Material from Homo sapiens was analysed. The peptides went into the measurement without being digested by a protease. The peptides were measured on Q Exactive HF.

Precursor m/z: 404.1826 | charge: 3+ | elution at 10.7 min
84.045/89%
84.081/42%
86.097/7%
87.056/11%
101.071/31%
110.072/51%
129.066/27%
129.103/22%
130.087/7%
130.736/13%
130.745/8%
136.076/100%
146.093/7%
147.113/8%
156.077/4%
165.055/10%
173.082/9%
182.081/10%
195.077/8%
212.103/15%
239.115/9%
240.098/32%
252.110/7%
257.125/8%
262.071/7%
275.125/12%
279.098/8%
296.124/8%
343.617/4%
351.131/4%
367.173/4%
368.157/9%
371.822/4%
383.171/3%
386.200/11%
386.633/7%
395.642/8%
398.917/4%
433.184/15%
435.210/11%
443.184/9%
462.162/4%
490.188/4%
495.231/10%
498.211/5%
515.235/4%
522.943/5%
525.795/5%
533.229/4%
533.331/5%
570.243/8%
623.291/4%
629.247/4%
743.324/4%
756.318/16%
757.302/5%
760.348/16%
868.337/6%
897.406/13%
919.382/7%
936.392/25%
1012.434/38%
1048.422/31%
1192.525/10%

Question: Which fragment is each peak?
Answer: 182.08: y_1 +Y, 296.12: y_2 +N, 433.18: y_3 +H, 570.24: y_4 +H, 257.13: b_2 +QQ, 515.24: b_8++, 279.10: y_2-NH3, 533.23: y_8-NH3++, 239.12: b_2-H2O, 240.10: b_2-NH3, 367.17: b_3-H2O, 368.16: b_3-NH3, 495.23: b_4-H2O, 623.29: b_5-H2O, 760.35: b_6-H2O, 897.41: b_7-H2O, 1012.43: b_8-NH3, 101.07: a_1, 252.11: internal HN, 275.13: internal HH, 84.05: immonium Q-NH3, 87.06: immonium N, 110.07: immonium H, 136.08: immonium Y

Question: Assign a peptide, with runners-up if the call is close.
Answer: QQQQQHHNY (very strong)

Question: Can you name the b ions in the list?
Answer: b2 and b8.

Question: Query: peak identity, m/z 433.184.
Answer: m/z 433.184 = y_3; the last 3 residues (HNY), charge 1+.